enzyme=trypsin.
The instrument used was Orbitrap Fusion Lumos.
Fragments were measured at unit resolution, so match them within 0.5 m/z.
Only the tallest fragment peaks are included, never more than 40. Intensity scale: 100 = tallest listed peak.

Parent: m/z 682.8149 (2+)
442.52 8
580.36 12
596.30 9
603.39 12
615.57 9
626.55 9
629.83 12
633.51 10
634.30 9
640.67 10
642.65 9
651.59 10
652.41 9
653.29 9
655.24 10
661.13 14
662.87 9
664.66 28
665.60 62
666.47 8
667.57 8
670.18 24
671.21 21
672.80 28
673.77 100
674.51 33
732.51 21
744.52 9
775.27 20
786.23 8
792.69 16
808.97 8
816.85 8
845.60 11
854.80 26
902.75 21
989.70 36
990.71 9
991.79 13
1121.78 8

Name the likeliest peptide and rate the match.
1) EFVSGLEDEDPK, probability 99%

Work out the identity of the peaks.
y5 = 603.39 | b6-H2O = 615.57 | b6 = 633.51 | p-H2O++ = 673.77 | y6 = 732.51 | b7-H2O = 744.52 | y7 = 845.60 | y9 = 989.70 | y9 M+1 = 990.71 | b10 = 1121.78

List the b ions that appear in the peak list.
b6 and b10.

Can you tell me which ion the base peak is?
The peak at m/z 673.77 comes from p-H2O++, that is, the whole peptide after loss of water.

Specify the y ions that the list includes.
y5, y6, y7 and y9.